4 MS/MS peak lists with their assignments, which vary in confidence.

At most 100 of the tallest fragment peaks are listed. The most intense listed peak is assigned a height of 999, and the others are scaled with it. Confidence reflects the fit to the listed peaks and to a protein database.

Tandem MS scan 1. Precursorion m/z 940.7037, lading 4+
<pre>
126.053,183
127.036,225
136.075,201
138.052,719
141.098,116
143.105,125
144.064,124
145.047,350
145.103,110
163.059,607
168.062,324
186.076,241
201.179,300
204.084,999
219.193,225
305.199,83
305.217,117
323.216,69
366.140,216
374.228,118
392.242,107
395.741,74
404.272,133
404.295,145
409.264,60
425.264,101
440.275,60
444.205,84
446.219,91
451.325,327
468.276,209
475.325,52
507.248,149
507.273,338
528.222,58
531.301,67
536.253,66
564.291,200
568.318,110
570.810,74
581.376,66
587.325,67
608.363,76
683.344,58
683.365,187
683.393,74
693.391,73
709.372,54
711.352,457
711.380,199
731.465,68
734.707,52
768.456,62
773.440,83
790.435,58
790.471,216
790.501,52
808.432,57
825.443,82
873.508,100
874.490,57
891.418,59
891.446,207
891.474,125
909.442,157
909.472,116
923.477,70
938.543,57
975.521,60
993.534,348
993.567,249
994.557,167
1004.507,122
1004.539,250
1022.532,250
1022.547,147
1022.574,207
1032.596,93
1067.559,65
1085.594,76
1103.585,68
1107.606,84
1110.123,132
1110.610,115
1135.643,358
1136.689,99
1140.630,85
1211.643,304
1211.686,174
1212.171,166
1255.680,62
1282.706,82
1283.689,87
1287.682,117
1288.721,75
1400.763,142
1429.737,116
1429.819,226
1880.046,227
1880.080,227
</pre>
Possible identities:
  (+304.21)-SDGFPTLLFFPAGNK(+304.21) plus an N-glycan near 1541 Da; its composition is open [fairly confident, 90%]
Fragment assignments: [(451.33, "y1"), (790.47, "y5"), (395.74, "y5++"), (392.24, "b1"), (507.27, "b2"), (564.29, "b3"), (711.35, "b4"), (909.47, "b6"), (1022.55, "b7"), (1135.64, "b8"), (1282.71, "b9"), (773.44, "y5-NH3"), (891.45, "b6-H2O"), (1004.54, "b7-H2O"), (683.37, "a4"), (994.56, "a7"), (138.05, "HexNAc fragment"), (144.06, "HexNAc fragment"), (186.08, "HexNAc-H2O"), (204.08, "HexNAc"), (366.14, "HexHexNAc"), (1110.12, "Y0++"), (1211.64, "Y1++")]

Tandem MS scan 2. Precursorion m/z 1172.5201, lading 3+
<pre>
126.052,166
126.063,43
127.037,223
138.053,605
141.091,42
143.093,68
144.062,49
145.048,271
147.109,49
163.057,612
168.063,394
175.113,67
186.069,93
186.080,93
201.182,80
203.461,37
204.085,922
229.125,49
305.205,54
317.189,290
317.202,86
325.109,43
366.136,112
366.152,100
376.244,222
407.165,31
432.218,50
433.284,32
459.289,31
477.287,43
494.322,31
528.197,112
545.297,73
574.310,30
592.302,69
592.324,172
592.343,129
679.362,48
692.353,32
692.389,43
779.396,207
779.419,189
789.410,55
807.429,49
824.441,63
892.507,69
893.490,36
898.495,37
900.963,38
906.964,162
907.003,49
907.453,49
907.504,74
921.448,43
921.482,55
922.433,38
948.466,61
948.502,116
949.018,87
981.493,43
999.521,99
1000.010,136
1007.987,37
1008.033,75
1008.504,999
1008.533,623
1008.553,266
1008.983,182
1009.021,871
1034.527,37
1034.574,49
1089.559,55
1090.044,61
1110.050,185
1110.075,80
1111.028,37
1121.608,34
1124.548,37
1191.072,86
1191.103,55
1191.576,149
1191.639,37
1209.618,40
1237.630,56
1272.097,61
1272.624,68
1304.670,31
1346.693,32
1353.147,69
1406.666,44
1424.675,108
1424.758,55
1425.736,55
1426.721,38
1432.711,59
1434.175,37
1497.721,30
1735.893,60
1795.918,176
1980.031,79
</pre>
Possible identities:
  (+304.21)-ATDSQNISFLDAAR, glycosylated (about 1703 Da of glycan, composition uncertain) [fairly confident, 90%]
Fragment assignments: [(317.19, "y3"), (432.22, "y4"), (545.30, "y5"), (779.40, "y7"), (376.24, "b1"), (592.32, "b3"), (679.36, "b4"), (921.45, "b6"), (1034.53, "b7"), (229.13, "y2-NH3"), (459.29, "b2-H2O"), (574.31, "b3-H2O"), (789.41, "b5-H2O"), (138.05, "HexNAc fragment"), (168.06, "HexNAc-2H2O"), (204.09, "HexNAc"), (366.14, "HexHexNAc"), (528.20, "Hex2HexNAc"), (906.96, "Y0++"), (1008.50, "Y1++"), (1110.05, "Y2++"), (1191.07, "Y3++"), (1272.10, "Y4++"), (1353.15, "Y5++"), (1191.58, "Y3++ 13C")]

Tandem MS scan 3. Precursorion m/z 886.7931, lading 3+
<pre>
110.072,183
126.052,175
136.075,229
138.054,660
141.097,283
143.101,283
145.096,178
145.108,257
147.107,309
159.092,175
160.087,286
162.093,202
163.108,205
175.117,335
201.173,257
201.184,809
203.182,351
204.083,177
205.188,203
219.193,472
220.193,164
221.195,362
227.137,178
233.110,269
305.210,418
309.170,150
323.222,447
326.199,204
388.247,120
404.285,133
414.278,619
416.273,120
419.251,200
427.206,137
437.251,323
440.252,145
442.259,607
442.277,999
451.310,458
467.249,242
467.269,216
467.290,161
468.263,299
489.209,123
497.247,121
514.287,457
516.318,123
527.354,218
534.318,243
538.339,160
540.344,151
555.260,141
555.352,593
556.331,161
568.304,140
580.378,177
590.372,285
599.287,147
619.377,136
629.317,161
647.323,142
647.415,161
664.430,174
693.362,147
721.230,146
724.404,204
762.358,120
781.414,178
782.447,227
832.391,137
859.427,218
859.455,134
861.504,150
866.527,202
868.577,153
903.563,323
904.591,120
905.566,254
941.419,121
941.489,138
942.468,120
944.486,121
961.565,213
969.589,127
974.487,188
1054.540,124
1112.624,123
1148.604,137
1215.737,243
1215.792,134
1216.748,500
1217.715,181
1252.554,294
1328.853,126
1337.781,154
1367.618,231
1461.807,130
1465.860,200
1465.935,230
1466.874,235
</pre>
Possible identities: unknown

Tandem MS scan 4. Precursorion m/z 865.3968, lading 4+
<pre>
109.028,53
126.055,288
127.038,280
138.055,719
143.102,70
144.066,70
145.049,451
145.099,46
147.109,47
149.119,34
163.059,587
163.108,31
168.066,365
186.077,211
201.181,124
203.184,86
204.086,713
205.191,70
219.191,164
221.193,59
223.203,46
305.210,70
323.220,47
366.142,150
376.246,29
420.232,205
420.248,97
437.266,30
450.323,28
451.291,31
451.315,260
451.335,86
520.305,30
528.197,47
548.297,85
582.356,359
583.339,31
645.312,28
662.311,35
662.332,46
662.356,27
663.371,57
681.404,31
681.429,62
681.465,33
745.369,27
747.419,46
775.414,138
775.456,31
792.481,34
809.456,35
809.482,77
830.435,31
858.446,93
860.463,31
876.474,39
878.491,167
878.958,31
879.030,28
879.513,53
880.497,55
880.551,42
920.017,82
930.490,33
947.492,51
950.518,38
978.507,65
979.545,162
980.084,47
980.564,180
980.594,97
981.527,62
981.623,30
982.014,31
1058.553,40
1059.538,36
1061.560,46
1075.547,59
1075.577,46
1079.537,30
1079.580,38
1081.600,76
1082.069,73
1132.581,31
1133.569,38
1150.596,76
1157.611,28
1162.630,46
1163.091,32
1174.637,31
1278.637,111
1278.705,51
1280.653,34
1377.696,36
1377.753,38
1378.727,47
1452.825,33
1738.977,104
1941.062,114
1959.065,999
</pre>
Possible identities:
  (+304.21)-DQN(+1702.58)ITAQVMK(+304.21) [fairly confident, 90%]
Fragment assignments: [(451.32, "y1"), (582.36, "y2"), (681.43, "y3"), (809.48, "y4"), (420.23, "b1"), (548.30, "b2"), (662.33, "b3"), (775.41, "b4"), (876.47, "b5"), (947.49, "b6"), (1075.58, "b7"), (1174.64, "b8"), (645.31, "b3-NH3"), (858.45, "b5-H2O"), (930.49, "b6-NH3"), (1058.55, "b7-NH3"), (1157.61, "b8-NH3"), (520.31, "a2"), (138.06, "HexNAc fragment"), (144.07, "HexNAc fragment"), (168.07, "HexNAc-2H2O"), (186.08, "HexNAc-H2O"), (204.09, "HexNAc"), (366.14, "HexHexNAc"), (528.20, "Hex2HexNAc"), (878.49, "Y0++"), (1959.07, "Y1"), (305.21, "intact tag")]

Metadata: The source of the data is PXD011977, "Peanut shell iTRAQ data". Sample organism: Arachis hypogaea. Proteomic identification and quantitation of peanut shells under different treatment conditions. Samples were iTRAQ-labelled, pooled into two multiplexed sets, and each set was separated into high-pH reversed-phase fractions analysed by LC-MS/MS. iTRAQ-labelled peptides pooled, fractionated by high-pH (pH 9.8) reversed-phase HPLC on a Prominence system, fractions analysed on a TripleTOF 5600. The digestion used trypsin. The instrument in this experiment was TripleTOF 5600.